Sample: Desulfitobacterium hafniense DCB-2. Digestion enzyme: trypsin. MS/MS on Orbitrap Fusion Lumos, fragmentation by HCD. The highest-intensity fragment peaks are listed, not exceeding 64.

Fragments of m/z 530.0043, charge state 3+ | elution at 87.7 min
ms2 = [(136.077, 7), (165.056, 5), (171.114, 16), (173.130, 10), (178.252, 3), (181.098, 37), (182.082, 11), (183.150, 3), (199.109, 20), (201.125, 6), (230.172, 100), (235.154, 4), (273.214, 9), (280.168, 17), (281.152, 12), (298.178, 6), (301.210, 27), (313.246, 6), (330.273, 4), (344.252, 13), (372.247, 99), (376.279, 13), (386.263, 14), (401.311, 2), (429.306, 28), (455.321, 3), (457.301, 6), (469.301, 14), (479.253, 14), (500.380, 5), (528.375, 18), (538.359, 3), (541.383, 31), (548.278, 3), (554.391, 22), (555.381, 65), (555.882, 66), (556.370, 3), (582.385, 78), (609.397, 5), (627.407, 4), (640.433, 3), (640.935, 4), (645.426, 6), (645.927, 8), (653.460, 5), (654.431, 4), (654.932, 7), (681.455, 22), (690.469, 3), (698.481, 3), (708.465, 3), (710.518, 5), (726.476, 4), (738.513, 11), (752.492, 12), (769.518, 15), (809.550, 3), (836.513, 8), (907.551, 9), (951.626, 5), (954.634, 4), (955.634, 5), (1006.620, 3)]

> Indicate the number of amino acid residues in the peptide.
The peptide is 11 residues long.

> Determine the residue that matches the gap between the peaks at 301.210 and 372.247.
The peaks are 71.037 apart, matching alanine (A) with residue mass 71.037.

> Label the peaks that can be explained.
y1 +Y (182.082) | y2 +V (281.152) | y4 +PT (479.253) | y5 +K[+229.1629] (836.513) | y6 +A (907.551) | y7 +V (1006.620) | b1 +[+229.1629]-A (301.210) | b2 +A (372.247) | b3 +P (469.301) | b4 +I (582.385) | b5 +V (681.455) | b6 +A (752.492) | b7^2+ +K[+229.1629] (555.381) | b9^2+ +PT (654.431) | b9-18^2+ (645.426) | a1 (273.214) | a2 (344.252) | a4 (554.391) | a5 (653.460) | int VA (171.114) | int TV-28 (173.130) | int PT-18 (181.098) | int PT (199.109) | int TV (201.125) | int PTV-18 (280.168) | int PTV (298.178) | int AK[+229.1629]-28 (401.311) | int AK[+229.1629] (429.306) | int K[+229.1629]P (455.321) | int VAK[+229.1629] (528.375) | int K[+229.1629]PT-18 (538.359) | int K[+229.1629]PT (556.370) | int AK[+229.1629]PT (627.407) | int PIVAK[+229.1629] (738.513) | immonium Y (136.077) | cleaved tag (230.172) | b7^2+ M+1 (555.882) | b9-18^2+ M+1 (645.927) | b9^2+ M+1 (654.932)

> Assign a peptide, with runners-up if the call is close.
[+229.1629]-AAPIVAK[+229.1629]PTVY [99%]

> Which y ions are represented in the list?
y1, y2, y4, y5, y6 and y7.

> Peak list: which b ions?
b1, b2, b3, b4, b5, b6, b7 and b9.